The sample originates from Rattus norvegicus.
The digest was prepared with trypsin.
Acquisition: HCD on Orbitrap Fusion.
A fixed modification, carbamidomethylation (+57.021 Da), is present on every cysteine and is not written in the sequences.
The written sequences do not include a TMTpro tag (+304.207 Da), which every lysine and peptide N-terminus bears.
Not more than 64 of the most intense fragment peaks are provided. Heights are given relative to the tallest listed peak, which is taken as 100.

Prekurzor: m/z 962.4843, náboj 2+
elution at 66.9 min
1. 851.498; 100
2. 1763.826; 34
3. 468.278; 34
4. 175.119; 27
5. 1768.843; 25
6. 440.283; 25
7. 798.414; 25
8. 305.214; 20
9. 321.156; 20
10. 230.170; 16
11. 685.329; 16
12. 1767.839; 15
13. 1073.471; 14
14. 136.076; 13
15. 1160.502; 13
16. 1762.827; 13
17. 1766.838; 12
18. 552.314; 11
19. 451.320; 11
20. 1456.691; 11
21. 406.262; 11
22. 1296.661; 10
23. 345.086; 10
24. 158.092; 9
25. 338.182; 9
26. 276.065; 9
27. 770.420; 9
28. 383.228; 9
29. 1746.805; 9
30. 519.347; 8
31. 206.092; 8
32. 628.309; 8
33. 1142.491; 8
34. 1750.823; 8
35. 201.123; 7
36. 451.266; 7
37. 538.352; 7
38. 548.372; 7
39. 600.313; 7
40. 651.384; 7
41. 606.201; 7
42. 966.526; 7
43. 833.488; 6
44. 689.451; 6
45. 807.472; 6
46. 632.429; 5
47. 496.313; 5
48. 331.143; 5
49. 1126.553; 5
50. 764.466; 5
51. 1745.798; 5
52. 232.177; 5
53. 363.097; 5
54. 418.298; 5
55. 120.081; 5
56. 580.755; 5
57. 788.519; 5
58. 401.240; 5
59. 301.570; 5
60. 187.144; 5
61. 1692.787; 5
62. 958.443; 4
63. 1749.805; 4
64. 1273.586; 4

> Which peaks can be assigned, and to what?
imm. Y 136.076; y1-NH3 158.092; y1 175.119; internal SI 201.123; internal CD 276.065; cleaved tag 305.214; y2-NH3 321.156; internal CGL 331.143; y2 338.182; internal CDS-H2O 345.086; internal CDS 363.097; internal SIVT 401.240; a1 440.283; y3 451.266; b1 468.278; y4 552.314; a2 600.313; b2 628.309; y5 651.384; b3 685.329; y6 764.466; a4 770.420; b4 798.414; y7-H2O 833.488; y7 851.498; b5 958.443; y8 966.526; b6 1073.471; y9 1126.553; b7-H2O 1142.491; b7 1160.502; b8 1273.586; y11 1296.661; y12 1456.691

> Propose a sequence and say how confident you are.
1. YCGLCDSIVTIYR	0.99